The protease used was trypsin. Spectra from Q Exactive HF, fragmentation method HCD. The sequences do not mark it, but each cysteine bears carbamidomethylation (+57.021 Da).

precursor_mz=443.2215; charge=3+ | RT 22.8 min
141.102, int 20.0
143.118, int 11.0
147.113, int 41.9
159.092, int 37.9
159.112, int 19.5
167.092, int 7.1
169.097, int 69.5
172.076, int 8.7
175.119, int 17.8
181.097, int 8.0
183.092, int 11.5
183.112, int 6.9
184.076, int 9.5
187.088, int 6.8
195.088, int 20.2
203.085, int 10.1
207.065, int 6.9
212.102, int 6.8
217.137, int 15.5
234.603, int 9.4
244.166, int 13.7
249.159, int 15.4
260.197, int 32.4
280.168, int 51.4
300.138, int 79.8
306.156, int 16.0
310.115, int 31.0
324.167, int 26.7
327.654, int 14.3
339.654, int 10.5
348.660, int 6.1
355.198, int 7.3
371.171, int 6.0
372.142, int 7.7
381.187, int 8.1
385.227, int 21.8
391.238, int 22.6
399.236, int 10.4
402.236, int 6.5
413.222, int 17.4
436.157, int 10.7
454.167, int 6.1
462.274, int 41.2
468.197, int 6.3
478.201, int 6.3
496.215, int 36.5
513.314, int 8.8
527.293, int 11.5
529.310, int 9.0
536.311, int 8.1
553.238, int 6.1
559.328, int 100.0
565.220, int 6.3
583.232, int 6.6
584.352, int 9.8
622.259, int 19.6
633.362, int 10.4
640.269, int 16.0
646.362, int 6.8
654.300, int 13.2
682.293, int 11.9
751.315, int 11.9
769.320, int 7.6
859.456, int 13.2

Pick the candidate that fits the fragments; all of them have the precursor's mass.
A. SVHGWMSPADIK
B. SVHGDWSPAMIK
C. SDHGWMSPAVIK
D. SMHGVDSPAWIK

B, which is SVHGDWSPAMIK. How many b and y ions match? 4 for A, 12 for B, 3 for C and 2 for D.

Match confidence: confident
Fragment assignments: y1 147.113, imm. W 159.092, a2 159.112, HG-CO internal 167.092, b2-H2O 169.097, HG internal 195.088, AM internal 203.085, y2 260.197, y5^2+ 280.168, PAM internal 300.138, b3-H2O 306.156, HGD internal 310.115, b3 324.167, WSP internal 371.171, b4 381.187, y3 391.238, PAMI internal 413.222, y4 462.274, b5-H2O 478.201, b5 496.215, y5 559.328, y6 646.362, a6 654.300, b6 682.293, b7-H2O 751.315, b7 769.320